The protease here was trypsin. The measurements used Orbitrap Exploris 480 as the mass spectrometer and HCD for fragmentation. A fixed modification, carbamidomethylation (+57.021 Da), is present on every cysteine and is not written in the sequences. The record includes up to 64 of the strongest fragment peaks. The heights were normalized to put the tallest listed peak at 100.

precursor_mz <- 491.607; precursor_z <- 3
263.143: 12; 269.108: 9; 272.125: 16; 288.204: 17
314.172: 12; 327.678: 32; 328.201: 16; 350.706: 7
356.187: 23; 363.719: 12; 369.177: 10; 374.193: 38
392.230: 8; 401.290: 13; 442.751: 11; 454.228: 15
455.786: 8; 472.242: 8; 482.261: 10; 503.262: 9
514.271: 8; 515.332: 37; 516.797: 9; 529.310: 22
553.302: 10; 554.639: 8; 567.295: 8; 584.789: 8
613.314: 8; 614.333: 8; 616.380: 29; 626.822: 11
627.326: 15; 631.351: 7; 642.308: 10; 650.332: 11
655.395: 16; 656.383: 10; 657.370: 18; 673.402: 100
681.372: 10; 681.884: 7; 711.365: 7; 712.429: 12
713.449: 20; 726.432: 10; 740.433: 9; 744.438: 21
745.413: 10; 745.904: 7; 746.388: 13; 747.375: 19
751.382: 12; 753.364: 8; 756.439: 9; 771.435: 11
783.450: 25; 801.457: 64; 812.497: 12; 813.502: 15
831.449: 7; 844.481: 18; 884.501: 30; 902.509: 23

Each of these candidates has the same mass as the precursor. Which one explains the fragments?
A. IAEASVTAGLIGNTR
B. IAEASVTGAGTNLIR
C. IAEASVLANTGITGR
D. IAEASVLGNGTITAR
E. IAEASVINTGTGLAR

B - IAEASVTGAGTNLIR.

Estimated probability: 0.99
Peak annotations:
* 673.402 = y6
* 801.457 = y8
* 515.332 = y4
* 884.501 = y9-H2O
* 616.380 = y5
* 783.450 = y8-H2O
* 902.509 = y9
* 744.438 = y7
* 288.204 = y2
* 328.201 = y6-H2O 2+
* 655.395 = y6-H2O
* 272.125 = internal AEA
* 454.228 = b5-H2O
* 401.290 = y3
* 363.719 = y7-H2O 2+
* 314.172 = b3
* 442.751 = y9-H2O 2+
* 553.302 = b6-H2O
* 726.432 = y7-H2O
* 472.242 = b5
* 392.230 = y8-H2O 2+
* 711.365 = b8-H2O